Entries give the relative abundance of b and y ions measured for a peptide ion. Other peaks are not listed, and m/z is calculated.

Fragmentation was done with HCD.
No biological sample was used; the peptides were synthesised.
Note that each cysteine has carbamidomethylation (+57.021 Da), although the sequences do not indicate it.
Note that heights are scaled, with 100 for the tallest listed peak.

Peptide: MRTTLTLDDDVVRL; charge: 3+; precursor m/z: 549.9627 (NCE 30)
<pre>
{132.102, 49} y1
{288.149, 3} b2
{288.203, 17} y2
{352.692, 14} b6++
{387.271, 60} y3
{409.234, 3} b7++
{472.756, 4} y8++
{486.340, 45} y4
{490.244, 18} b4
{601.367, 51} y5
{603.328, 52} b5
{704.376, 83} b6
{716.394, 59} y6
{817.460, 17} b7
{831.421, 100} y7
{932.487, 7} b8
{944.505, 17} y8
{1045.552, 5} y9
{1162.541, 10} b10
</pre>

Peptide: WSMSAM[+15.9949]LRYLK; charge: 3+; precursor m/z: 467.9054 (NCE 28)
<pre>
{147.113, 37} y1
{260.197, 9} y2
{274.119, 11} b2
{423.260, 5} y3
{455.763, 14} y7++
{499.279, 76} y8++
{564.799, 52} y9++
{579.361, 3} y4
{608.315, 100} y10++
{628.302, 16} b10++
{692.445, 7} y5
{839.481, 4} y6
{997.550, 17} y8
</pre>

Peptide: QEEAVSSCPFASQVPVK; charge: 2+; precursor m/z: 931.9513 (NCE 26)
<pre>
{147.113, 4} y1
{258.108, 13} b2
{343.234, 48} y3
{387.151, 12} b3
{442.302, 8} y4
{458.188, 20} b4
{486.779, 1} y9++
{557.257, 16} b5
{566.795, 1} y10++
{570.361, 2} y5
{644.289, 4} b6
{657.393, 12} y6
{703.361, 1} y13++
{728.430, 6} y7
{731.321, 4} b7
{803.401, 1} y15++
{875.499, 1} y8
{891.351, 6} b8
{972.551, 56} y9
{1132.582, 24} y10
{1135.472, 1} b10
{1206.510, 2} b11
{1219.614, 26} y11
{1306.646, 100} y12
{1405.714, 20} y13
{1421.600, 1} b13
{1476.752, 10} y14
{1520.669, 7} b14
{1605.794, 9} y15
</pre>

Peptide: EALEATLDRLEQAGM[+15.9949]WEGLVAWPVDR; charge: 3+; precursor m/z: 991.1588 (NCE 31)
<pre>
{175.119, 24} y1
{201.087, 20} b2
{290.146, 3} y2
{314.171, 13} b3
{336.677, 1} y5++
{443.214, 7} b4
{486.267, 100} y4
{514.251, 5} b5
{615.298, 3} b6
{621.322, 2} b11++
{672.346, 48} y5
{685.352, 4} b12++
{720.870, 3} b13++
{728.383, 2} b7
{743.383, 58} y6
{749.381, 7} b14++
{822.898, 5} b15++
{842.452, 46} y7
{915.938, 2} b16++
{955.536, 9} y8
{980.459, 5} b17++
{999.511, 7} b9
{1008.970, 10} b18++
{1012.557, 59} y9
{1065.033, 3} y18++
{1065.512, 6} b19++
{1112.595, 8} b10
{1122.547, 4} y19++
{1141.600, 22} y10
{1179.089, 4} y20++
{1229.613, 9} y21++
{1241.637, 20} b11
{1265.131, 8} y22++
{1327.679, 14} y11
{1329.653, 8} y23++
{1369.696, 15} b12
{1440.733, 16} b13
{1497.754, 7} b14
{1531.736, 3} y13
{1644.790, 9} b15
</pre>

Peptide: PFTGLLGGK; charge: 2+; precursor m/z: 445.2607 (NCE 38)
<pre>
{147.113, 19} y1
{204.134, 28} y2
{244.166, 2} y5++
{245.128, 26} b2
{261.156, 100} y3
{346.176, 5} b3
{374.240, 65} y4
{403.198, 7} b4
{487.324, 11} y5
{516.282, 4} b5
{544.345, 27} y6
{645.393, 46} y7
{792.461, 25} y8
</pre>

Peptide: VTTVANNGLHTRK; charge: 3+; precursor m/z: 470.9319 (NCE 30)
<pre>
{147.113, 14} y1
{201.123, 40} b2
{404.262, 7} y3
{413.238, 4} y7++
{470.260, 39} y8++
{505.778, 88} y9++
{541.320, 25} y4
{555.312, 42} y10++
{605.836, 100} y11++
{654.405, 5} y5
{656.360, 70} y12++
{711.426, 9} y6
{825.469, 10} y7
{939.512, 10} y8
{1010.549, 23} y9
</pre>

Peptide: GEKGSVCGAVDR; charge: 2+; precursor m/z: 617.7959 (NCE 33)
<pre>
{175.119, 18} y1
{372.188, 10} b4
{517.273, 15} y5
{524.764, 67} y10++
{558.288, 7} b6
{677.304, 38} y6
{776.372, 24} y7
{863.404, 40} y8
{920.425, 100} y9
{1048.520, 13} y10
</pre>

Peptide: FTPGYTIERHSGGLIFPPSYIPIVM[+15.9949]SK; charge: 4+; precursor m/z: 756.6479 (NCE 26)
<pre>
{147.113, 6} y1
{234.145, 3} y2
{249.123, 8} b2
{345.696, 44} y6++
{381.180, 4} y3
{402.238, 5} y7++
{480.249, 8} y4
{593.333, 6} y5
{624.339, 27} y11++
{625.325, 9} b17+++
{690.385, 100} y6
{702.339, 3} b13++
{758.881, 11} b14++
{803.470, 5} y7
{815.423, 22} b15++
{888.957, 50} b16++
{937.483, 4} b17++
{966.533, 3} y8
{1029.526, 14} b19++
{1111.057, 13} b20++
{1150.618, 8} y10
{1167.599, 6} b21++
{1776.907, 3} b16
</pre>

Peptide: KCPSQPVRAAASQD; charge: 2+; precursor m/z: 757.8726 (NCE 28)
<pre>
{262.103, 4} y2
{289.133, 70} b2
{349.135, 9} y3
{548.290, 5} b10++
{583.809, 9} b11++
{601.276, 6} b5
{613.810, 28} y12++
{627.325, 9} b12++
{691.354, 33} b13++
{693.825, 57} y13++
{718.348, 5} y7
{914.469, 39} y9
{1042.528, 5} y10
{1095.573, 4} b10
{1129.560, 6} y11
{1166.610, 4} b11
{1226.612, 100} y12
{1386.643, 9} y13
</pre>

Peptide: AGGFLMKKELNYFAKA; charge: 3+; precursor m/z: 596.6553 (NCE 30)
<pre>
{129.066, 50} b2
{186.087, 45} b3
{218.150, 84} y2
{289.187, 45} y3
{333.156, 53} b4
{357.184, 4} y6++
{436.255, 42} y4
{446.240, 42} b5
{481.760, 19} b9++
{538.302, 25} b10++
{542.295, 21} y9++
{577.280, 13} b6
{595.324, 15} b11++
{599.319, 38} y5
{606.343, 46} y10++
{671.863, 91} y11++
{676.855, 17} b12++
{713.362, 37} y6
{728.405, 100} y12++
{750.389, 26} b13++
{785.908, 42} b14++
{801.939, 24} y13++
{826.446, 16} y7
{830.450, 44} y14++
{833.470, 6} b8
{849.955, 11} b15++
{858.961, 82} y15++
{955.488, 16} y8
{962.513, 10} b9
{1083.583, 21} y9
{1211.678, 6} y10
</pre>

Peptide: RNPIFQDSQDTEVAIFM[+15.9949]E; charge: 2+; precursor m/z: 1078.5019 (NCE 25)
<pre>
{271.151, 8} b2
{295.096, 36} y2
{442.164, 100} y3
{481.288, 15} b4
{555.248, 25} y4
{626.285, 29} y5
{628.357, 10} b5
{716.329, 8} b12++
{725.354, 10} y6
{756.415, 7} b6
{765.863, 15} b13++
{801.381, 42} b14++
{857.923, 21} b15++
{871.442, 7} b7
{931.458, 16} b16++
{955.444, 3} y8
{1004.975, 9} b17++
{1070.471, 3} y9
{1086.533, 4} b9
{1201.560, 4} b10
{1431.650, 12} b12
{1530.718, 21} b13
{1601.755, 7} b14
{1714.839, 15} b15
</pre>

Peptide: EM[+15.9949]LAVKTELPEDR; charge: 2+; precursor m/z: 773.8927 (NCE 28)
<pre>
{175.119, 30} y1
{277.085, 28} b2
{290.146, 30} y2
{390.169, 29} b3
{461.206, 35} b4
{494.259, 9} y8++
{516.241, 47} y4
{543.793, 6} y9++
{560.275, 22} b5
{579.312, 9} y10++
{629.323, 30} b11++
{629.325, 30} y5
{635.854, 33} y11++
{709.371, 15} y12++
{758.368, 24} y6
{789.417, 6} b7
{859.416, 91} y7
{918.460, 9} b8
{987.511, 100} y8
{1031.544, 11} b9
{1086.579, 52} y9
{1157.616, 27} y10
{1257.640, 7} b11
{1270.700, 16} y11
{1372.667, 6} b12
</pre>